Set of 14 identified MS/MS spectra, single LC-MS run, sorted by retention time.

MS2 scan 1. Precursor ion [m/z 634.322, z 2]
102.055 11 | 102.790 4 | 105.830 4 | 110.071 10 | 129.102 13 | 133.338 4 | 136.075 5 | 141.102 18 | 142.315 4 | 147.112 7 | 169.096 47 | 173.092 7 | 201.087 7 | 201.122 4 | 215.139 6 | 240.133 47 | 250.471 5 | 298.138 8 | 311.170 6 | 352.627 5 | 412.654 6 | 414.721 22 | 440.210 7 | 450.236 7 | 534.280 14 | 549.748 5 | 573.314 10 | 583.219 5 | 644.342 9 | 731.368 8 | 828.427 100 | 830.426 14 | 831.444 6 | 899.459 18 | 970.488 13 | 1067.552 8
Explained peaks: [(102.055, "immonium E"), (141.102, "PA-CO internal"), (169.096, "PA internal"), (173.092, "a(2)"), (201.087, "b(2)"), (240.133, "PAA internal"), (298.138, "b(3)"), (414.721, "y(10)(2+)"), (440.210, "b(5)"), (450.236, "y(11)(2+)"), (534.280, "y(13)(2+)"), (573.314, "y(7)"), (644.342, "y(8)"), (731.368, "y(9)"), (828.427, "y(10)"), (899.459, "y(11)"), (970.488, "y(12)"), (1067.552, "y(13)")]
Possible sequences:
1. AEPAAPSAGGGLGGR - high
Monoisotopic mass: 1266.6317 Da
Observed mass: 1266.629 Da

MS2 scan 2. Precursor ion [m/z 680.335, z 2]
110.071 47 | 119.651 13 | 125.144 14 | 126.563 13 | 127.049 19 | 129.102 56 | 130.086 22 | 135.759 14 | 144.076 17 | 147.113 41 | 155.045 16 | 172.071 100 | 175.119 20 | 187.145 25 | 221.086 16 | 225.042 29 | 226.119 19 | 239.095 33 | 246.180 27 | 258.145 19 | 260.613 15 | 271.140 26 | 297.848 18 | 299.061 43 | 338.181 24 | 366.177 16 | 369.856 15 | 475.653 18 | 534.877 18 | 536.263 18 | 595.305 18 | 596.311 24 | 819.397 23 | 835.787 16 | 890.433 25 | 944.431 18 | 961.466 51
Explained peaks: [(110.071, "immonium H"), (129.102, "y(1)-H2O"), (130.086, "y(1)-NH3"), (144.076, "a(2)"), (147.113, "y(1)"), (155.045, "b(2)-NH3"), (172.071, "b(2)"), (246.180, "y(2)"), (271.140, "b(3)"), (536.263, "y(10)-H2O(2+)"), (595.305, "y(5)"), (819.397, "y(7)"), (890.433, "y(8)"), (961.466, "y(9)")]
Possible sequences:
1. GNVQAASHSFDVK - high
Monoisotopic mass: 1358.6579 Da
Observed mass: 1358.655 Da

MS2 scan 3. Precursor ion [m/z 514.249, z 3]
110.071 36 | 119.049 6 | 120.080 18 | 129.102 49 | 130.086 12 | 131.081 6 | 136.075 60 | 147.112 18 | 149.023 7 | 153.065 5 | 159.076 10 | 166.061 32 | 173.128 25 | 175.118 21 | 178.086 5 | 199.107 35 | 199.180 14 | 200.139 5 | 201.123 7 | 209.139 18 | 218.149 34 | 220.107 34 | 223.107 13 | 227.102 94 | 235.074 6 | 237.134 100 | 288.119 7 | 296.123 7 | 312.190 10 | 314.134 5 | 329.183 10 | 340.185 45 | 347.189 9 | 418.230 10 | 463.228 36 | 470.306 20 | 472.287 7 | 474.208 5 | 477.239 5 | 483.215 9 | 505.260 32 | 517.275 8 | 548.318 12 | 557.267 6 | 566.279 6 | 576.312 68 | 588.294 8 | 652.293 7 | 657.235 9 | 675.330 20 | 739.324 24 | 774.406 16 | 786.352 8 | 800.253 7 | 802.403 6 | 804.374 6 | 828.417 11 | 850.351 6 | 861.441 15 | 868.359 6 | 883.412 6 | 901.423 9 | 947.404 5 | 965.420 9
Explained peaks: [(110.071, "immonium H"), (129.102, "y(1)-H2O"), (130.086, "y(1)-NH3"), (147.112, "y(1)"), (200.139, "y(2)-H2O"), (201.123, "y(2)-NH3"), (209.139, "a(2)"), (218.149, "y(2)"), (237.134, "b(2)"), (288.119, "SAE internal"), (296.123, "PES-H2O internal"), (314.134, "PES internal"), (329.183, "y(3)-H2O"), (340.185, "PEI internal"), (347.189, "y(3)"), (418.230, "y(4)"), (463.228, "b(4)"), (474.208, "y(9)-H2O(2+)"), (483.215, "y(9)(2+)"), (505.260, "y(5)"), (548.318, "a(5)"), (566.279, "PEIPE internal"), (576.312, "b(5)"), (588.294, "y(6)-CH4SO"), (652.293, "y(6)"), (675.330, "y(7)-CH4SO"), (739.324, "y(7)"), (774.406, "a(7)"), (802.403, "b(7)"), (804.374, "y(8)-CH4SO"), (850.351, "y(8)-H2O"), (901.423, "y(9)-CH4SO"), (947.404, "y(9)-H2O"), (965.420, "y(9)")]
Possible sequences:
1. VHPEIPESM[+15.9949]SAEAK - high
Monoisotopic mass: 1539.7239 Da
From protein: mitogen-activated protein kinase kinase kinase (MAP3K5, A0A8C0M897)
Observed mass: 1539.725 Da

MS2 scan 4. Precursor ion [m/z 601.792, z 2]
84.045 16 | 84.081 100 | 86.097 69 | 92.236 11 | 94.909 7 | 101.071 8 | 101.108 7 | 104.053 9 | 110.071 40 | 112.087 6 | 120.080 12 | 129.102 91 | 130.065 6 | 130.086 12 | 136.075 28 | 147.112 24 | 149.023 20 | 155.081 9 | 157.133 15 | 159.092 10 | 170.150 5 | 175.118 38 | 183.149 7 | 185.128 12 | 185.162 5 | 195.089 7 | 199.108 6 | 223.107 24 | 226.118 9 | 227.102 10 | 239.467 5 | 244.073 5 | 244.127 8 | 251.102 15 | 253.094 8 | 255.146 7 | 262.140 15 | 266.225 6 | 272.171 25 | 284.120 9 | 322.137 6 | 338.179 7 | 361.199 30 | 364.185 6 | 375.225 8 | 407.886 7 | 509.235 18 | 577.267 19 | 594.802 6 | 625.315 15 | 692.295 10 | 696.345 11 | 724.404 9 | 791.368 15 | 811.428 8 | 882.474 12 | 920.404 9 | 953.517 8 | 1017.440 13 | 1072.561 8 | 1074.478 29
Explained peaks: [(84.045, "immonium E-H2O"), (84.081, "immonium K-NH3"), (101.108, "a(1)"), (112.087, "immonium R-NH3"), (159.092, "immonium W"), (175.118, "y(1)"), (361.199, "y(2)"), (509.235, "y(8)(2+)"), (577.267, "y(4)"), (692.295, "y(5)"), (791.368, "y(6)"), (920.404, "y(7)"), (1017.440, "y(8)"), (1074.478, "y(9)")]
Possible sequences:
1. KGPEVDSEWR - high
Monoisotopic mass: 1201.5728 Da
From protein: Eukaryotic translation initiation factor 3 subunit A (EIF3A, A0A8C0Z702)
Observed mass: 1201.569 Da

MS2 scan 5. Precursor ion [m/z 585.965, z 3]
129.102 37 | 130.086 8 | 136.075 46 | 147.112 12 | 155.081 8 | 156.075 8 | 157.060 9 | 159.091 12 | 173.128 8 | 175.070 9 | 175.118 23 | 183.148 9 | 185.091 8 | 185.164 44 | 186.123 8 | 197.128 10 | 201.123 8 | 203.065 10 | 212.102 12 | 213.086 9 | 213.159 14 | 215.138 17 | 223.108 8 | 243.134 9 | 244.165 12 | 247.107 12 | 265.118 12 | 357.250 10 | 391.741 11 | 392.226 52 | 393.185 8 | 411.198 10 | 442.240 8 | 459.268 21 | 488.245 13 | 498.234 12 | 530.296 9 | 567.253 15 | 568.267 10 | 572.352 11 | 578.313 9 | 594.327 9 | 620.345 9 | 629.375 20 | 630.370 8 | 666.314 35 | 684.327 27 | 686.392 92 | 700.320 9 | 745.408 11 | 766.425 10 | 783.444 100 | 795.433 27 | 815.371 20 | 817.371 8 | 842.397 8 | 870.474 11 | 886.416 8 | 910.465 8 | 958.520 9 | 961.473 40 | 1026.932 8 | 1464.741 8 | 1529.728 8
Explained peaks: [(155.081, "PG internal"), (157.060, "b(2)-H2O"), (175.070, "b(2)"), (175.118, "y(1)"), (185.091, "SP internal"), (212.102, "PGG internal"), (392.226, "y(8)(2+)"), (393.185, "b(4)-H2O"), (411.198, "b(4)"), (442.240, "y(4)-NH3"), (459.268, "y(4)"), (498.234, "b(5)"), (567.253, "b(6)-H2O"), (572.352, "y(5)"), (629.375, "y(6)"), (666.314, "b(7)-H2O"), (684.327, "b(7)"), (686.392, "y(7)"), (766.425, "y(8)-NH3"), (783.444, "y(8)"), (815.371, "b(8)"), (870.474, "y(9)"), (886.416, "b(9)"), (1464.741, "y(15)-H2O")]
Possible sequences:
1. SSVHSSVMASPGGLNAVR - high
Monoisotopic mass: 1754.8734 Da
Observed mass: 1754.873 Da

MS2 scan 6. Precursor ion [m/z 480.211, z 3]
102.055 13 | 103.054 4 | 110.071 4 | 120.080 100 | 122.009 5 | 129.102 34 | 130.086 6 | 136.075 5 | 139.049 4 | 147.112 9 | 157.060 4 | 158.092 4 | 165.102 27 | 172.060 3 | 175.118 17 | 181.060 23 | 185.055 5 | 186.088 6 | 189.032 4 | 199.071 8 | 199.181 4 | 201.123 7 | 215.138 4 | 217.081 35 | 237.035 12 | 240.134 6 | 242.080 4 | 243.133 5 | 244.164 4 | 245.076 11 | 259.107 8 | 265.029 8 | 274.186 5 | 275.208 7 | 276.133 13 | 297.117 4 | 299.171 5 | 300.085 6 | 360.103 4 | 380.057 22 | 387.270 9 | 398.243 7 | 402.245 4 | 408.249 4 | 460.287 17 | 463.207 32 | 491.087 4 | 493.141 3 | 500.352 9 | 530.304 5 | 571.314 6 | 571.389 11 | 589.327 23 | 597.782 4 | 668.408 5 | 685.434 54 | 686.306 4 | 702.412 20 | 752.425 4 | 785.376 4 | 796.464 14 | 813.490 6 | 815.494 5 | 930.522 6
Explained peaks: [(102.055, "immonium E"), (129.102, "y(1)-H2O"), (130.086, "y(1)-NH3"), (147.112, "y(1)"), (217.081, "a(2)"), (245.076, "b(2)"), (275.208, "y(2)"), (360.103, "b(3)"), (380.057, "DC[+45.9877]D internal"), (408.249, "y(7)(2+)"), (460.287, "y(4)"), (491.087, "b(4)-H2O"), (493.141, "DC[+45.9877]DL internal"), (571.314, "y(5)-H2O"), (589.327, "y(5)"), (597.782, "y(10)(2+)"), (702.412, "y(6)"), (815.494, "y(7)"), (930.522, "y(8)")]
Possible sequences:
1. DEDC[+45.9877]DLLEGQKK - fairly high
Observed mass: 1437.611 Da
Likely interfering peptide: FQNALLVR (2+), giving y(1) 175.118, y(2) 274.186, b(2) 276.133, y(3) 387.270, y(4) 500.352, y(5) 571.389, y(6) 685.434, y(7) 813.490

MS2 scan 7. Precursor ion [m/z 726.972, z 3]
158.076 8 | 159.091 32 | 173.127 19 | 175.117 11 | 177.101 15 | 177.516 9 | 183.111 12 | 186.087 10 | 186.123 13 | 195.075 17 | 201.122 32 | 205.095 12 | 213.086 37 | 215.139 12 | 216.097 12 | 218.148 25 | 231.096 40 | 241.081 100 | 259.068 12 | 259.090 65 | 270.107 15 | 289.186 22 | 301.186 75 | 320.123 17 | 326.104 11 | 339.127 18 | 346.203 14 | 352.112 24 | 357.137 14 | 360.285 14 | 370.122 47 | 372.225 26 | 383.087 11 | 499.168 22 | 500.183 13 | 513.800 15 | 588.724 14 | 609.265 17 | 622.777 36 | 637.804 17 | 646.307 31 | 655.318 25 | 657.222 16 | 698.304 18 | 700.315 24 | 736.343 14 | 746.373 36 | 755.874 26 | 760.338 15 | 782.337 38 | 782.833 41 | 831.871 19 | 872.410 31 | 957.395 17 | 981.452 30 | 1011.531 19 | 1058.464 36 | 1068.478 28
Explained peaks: [(159.091, "immonium W"), (201.122, "y(2)-NH3"), (218.148, "y(2)"), (231.096, "a(2)"), (241.081, "b(2)-H2O"), (259.090, "b(2)"), (289.186, "y(3)"), (320.123, "GFD internal"), (370.122, "b(3)-H2O"), (499.168, "b(4)-H2O"), (622.777, "y(11)(2+)"), (782.337, "y(14)(2+)"), (782.833, "y(14)(2+) M+1"), (831.871, "y(15)(2+)"), (872.410, "y(8)"), (1058.464, "y(10)")]
Possible sequences:
1. EEEEVGFDWGEHNSNMAAK - fairly high
Monoisotopic mass: 2177.8960 Da
From protein: Plectin (PLEC, A0A8I3N0L9)
Observed mass: 2177.894 Da

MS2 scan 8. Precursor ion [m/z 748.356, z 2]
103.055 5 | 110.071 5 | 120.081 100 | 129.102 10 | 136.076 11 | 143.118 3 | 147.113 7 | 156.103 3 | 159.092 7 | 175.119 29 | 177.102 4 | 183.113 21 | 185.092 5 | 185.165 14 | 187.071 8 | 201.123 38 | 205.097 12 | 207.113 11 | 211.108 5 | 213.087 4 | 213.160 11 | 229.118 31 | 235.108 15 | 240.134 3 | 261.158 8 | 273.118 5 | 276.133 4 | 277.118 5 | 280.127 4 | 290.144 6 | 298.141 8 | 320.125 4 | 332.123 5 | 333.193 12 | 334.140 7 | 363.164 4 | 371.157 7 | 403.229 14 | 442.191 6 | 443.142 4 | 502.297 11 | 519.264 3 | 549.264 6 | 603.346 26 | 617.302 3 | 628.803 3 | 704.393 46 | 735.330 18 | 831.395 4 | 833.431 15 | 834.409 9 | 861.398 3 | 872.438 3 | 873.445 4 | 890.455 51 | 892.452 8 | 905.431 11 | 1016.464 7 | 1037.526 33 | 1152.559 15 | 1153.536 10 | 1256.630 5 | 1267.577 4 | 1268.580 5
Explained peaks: [(120.081, "immonium F"), (129.102, "y(1)-H2O"), (147.113, "y(1)"), (159.092, "immonium W"), (201.123, "a(2)"), (211.108, "b(2)-H2O"), (229.118, "b(2)"), (298.141, "b(3)-H2O"), (333.193, "y(2)"), (363.164, "SFQ internal"), (549.264, "y(4)"), (735.330, "y(6)"), (834.409, "y(7)"), (905.431, "y(8)"), (1016.464, "b(10)-H2O"), (1267.577, "y(11)"), (1268.580, "y(11) M+1")]
Possible sequences:
1. EVSFQAVGESEWK - high
Monoisotopic mass: 1494.6991 Da
Observed mass: 1494.697 Da

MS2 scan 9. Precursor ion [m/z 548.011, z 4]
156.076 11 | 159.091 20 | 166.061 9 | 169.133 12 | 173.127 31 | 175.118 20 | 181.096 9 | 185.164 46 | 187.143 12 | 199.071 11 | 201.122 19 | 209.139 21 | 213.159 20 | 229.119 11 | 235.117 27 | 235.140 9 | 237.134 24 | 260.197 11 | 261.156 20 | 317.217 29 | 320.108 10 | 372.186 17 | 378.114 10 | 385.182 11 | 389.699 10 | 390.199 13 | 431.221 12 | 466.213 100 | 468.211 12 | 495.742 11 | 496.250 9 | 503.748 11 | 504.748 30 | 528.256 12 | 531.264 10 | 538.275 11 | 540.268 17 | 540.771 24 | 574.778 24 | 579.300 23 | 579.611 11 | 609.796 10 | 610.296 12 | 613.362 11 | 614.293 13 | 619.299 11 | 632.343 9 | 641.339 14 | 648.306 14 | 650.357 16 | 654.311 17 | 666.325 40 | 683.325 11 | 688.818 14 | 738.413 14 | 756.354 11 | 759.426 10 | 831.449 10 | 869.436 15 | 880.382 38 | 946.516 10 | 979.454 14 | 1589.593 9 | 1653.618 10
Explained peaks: [(260.197, "y(2)"), (317.217, "y(3)"), (320.108, "LC[+45.9877]G internal"), (466.213, "y(4)"), (468.211, "y(9)-H2O(2+)"), (503.748, "b(8)(2+)"), (528.256, "HVQY internal"), (579.300, "y(5)"), (609.796, "b(10)-H2O(2+)"), (610.296, "b(10)-H2O(2+) M+1"), (654.311, "b(11)(2+)"), (666.325, "y(6)"), (688.818, "b(12)-H2O(2+)"), (756.354, "b(6)"), (869.436, "b(7)")]
Possible sequences:
1. MPHVQYIHTEASESLC[+45.9877]GLK - fairly high
Observed mass: 2188.015 Da

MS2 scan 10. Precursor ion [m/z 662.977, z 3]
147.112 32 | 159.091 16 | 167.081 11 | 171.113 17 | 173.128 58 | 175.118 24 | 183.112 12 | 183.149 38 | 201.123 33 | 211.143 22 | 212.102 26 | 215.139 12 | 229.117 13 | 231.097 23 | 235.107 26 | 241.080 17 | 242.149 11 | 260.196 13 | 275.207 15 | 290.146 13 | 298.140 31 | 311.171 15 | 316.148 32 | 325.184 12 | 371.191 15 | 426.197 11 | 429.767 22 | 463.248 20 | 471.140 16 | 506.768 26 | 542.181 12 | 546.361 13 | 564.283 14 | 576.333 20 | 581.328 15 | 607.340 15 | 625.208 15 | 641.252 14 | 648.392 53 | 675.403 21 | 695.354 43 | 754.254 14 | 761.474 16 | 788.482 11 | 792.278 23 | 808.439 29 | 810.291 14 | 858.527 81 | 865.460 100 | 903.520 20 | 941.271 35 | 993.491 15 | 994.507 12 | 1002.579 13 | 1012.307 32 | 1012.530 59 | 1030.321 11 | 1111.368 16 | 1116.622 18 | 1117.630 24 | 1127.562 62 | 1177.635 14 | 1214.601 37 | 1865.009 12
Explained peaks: [(147.112, "y(1)"), (231.097, "a(2)"), (241.080, "b(2)-H2O"), (260.196, "y(2)"), (429.767, "y(8)(2+)"), (542.181, "PSHC[+45.9877]A internal"), (641.252, "PSHC[+45.9877]AV internal"), (648.392, "y(6)"), (761.474, "y(7)"), (792.278, "b(7)-H2O"), (810.291, "b(7)"), (858.527, "y(8)"), (941.271, "b(8)-H2O"), (1012.307, "b(9)-H2O"), (1030.321, "b(9)"), (1177.635, "y(11)")]
Possible sequences:
1. EEDDPSHC[+45.9877]AVPISTSLIK - fairly high
From protein: Vacuolar protein sorting 13 homolog B (VPS13B, A0A8C0SL38)
Observed mass: 1985.909 Da

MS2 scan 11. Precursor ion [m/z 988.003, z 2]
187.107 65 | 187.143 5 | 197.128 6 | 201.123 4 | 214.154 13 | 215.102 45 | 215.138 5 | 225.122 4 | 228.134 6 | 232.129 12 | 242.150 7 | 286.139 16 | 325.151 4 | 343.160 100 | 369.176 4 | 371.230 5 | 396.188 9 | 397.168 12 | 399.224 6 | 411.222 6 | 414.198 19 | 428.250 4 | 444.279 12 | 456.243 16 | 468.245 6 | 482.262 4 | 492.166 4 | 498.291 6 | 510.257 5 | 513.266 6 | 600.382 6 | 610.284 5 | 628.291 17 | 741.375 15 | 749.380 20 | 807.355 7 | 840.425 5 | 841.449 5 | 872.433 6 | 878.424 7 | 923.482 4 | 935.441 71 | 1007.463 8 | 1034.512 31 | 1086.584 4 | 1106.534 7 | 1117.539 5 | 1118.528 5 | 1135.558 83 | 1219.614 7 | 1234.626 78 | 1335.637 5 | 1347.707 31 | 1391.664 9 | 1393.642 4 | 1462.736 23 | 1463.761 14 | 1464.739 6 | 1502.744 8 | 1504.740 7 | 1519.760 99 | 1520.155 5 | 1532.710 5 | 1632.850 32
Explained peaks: [(187.107, "a(2)"), (201.123, "VT internal"), (214.154, "QI-CO internal"), (215.102, "b(2)"), (228.134, "VQ internal"), (242.150, "QI internal"), (286.139, "IGD internal"), (325.151, "b(3)-H2O"), (343.160, "b(3)"), (399.224, "IGDI internal"), (414.198, "QIGD internal"), (428.250, "a(4)"), (444.279, "y(4)"), (456.243, "b(4)"), (492.166, "GEC[+45.9877]R internal"), (513.266, "b(5)"), (600.382, "y(5)"), (610.284, "b(6)-H2O"), (628.291, "b(6)"), (741.375, "b(7)"), (749.380, "y(6)"), (872.433, "y(16)-NH3(2+)"), (878.424, "y(7)"), (923.482, "b(9)-H2O"), (935.441, "y(8)"), (1034.512, "y(9)"), (1117.539, "y(10)-H2O"), (1118.528, "y(10)-NH3"), (1135.558, "y(10)"), (1234.626, "y(11)"), (1347.707, "y(12)"), (1462.736, "y(13)"), (1502.744, "y(14)-NH3"), (1519.760, "y(14)"), (1632.850, "y(15)")]
Possible sequences:
1. DVQIGDIVTVGEC[+45.9877]RPLSK - fairly high
Observed mass: 1973.991 Da

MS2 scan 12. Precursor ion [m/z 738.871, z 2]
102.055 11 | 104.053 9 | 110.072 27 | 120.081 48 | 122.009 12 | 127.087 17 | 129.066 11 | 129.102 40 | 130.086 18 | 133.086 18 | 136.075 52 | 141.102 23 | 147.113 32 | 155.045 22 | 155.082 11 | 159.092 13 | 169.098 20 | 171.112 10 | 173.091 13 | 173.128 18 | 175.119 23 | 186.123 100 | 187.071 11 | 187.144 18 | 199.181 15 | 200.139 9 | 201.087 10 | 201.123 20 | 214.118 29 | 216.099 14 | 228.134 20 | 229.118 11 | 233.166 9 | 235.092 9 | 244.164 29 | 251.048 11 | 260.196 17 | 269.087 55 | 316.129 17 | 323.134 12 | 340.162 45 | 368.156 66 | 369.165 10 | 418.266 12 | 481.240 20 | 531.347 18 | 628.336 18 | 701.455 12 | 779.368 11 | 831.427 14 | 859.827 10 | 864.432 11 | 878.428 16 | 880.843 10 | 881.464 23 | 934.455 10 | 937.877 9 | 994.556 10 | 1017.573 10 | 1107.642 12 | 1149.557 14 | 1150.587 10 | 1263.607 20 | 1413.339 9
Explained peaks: [(104.053, "immonium M"), (129.102, "y(1)-H2O"), (130.086, "y(1)-NH3"), (147.113, "y(1)"), (186.123, "a(2)"), (214.118, "b(2)"), (260.196, "y(2)"), (418.266, "y(4)"), (531.347, "y(5)"), (701.455, "y(7)"), (1263.607, "y(12)")]
Possible sequences:
1. NVNSDMDGILASLK - fairly high
Monoisotopic mass: 1475.7290 Da
From protein: Trifunctional enzyme subunit alpha, mitochondrial (HADHA, A0A8C0RD03)
Observed mass: 1475.727 Da

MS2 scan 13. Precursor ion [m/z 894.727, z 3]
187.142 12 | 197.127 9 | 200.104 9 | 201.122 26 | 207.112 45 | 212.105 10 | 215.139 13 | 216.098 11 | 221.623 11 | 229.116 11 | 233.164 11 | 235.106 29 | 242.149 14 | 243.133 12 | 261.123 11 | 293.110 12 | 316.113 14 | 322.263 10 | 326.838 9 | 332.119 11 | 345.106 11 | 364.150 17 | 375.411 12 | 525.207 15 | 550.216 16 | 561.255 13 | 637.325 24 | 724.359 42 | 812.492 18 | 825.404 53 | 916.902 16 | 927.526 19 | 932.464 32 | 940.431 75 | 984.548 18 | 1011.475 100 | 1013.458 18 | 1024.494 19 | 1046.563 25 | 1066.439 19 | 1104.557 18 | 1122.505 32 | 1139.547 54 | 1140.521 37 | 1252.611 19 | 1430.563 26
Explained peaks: [(200.104, "QA internal"), (201.122, "SL internal"), (207.112, "a(2)"), (215.139, "LE-CO internal"), (229.116, "DI internal"), (235.106, "b(2)"), (242.149, "IQ internal"), (243.133, "LE internal"), (293.110, "YE internal"), (316.113, "EAD internal"), (364.150, "b(3)"), (550.216, "b(5)"), (561.255, "y(10)-H2O(2+)"), (637.325, "y(5)"), (724.359, "y(6)"), (825.404, "y(7)"), (940.431, "y(8)"), (1011.475, "y(9)"), (1122.505, "y(10)-NH3"), (1139.547, "y(10)"), (1252.611, "y(11)"), (1430.563, "b(13)")]
Possible sequences:
1. AYEADYGSSLEEDIQADTSGYLER - fairly high
Monoisotopic mass: 2681.1617 Da
Observed mass: 2681.159 Da

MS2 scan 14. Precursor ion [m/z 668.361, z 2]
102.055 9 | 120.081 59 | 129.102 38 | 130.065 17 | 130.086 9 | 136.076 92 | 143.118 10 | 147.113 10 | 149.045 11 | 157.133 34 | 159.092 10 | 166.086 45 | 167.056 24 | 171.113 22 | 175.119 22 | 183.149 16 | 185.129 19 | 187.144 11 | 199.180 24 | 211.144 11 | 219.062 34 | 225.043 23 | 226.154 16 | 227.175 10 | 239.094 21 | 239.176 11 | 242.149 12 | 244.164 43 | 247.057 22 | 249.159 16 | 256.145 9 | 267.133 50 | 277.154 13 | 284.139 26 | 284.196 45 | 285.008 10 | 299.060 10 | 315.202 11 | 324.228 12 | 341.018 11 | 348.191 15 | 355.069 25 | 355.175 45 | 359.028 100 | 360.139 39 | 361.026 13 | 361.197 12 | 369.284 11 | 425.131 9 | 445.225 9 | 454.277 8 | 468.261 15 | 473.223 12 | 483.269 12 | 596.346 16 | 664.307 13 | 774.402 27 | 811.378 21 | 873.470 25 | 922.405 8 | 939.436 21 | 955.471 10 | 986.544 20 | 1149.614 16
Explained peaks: [(120.081, "immonium F"), (129.102, "y(1)-H2O"), (130.086, "y(1)-NH3"), (143.118, "a(2)"), (147.113, "y(1)"), (171.113, "b(2)"), (226.154, "y(2)-H2O"), (244.164, "y(2)"), (284.196, "b(3)"), (315.202, "y(3)"), (664.307, "y(6)"), (811.378, "y(7)"), (922.405, "y(8)-NH3"), (939.436, "y(8)")]
Possible sequences:
1. IGLIQFC[+45.9877]LSAPK - fairly high
From protein: T-complex protein 1 subunit delta (CCT4, A0A8C0NST9)
Observed mass: 1334.707 Da

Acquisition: The material is from Canis lupus familiaris. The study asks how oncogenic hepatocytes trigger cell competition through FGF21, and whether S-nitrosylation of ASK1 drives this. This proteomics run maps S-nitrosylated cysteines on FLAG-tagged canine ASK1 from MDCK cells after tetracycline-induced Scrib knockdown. Sample conditions: strain: MDCK; material: cells; genotype: FLAG-tagged ASK1 stable expression with tetracycline-inducible Scrib shRNA; extract: biotin switch, anti-FLAG immunoprecipitation of ASK1, trypsin digest. The sample was digested using trypsin. Data were collected on Q Exactive.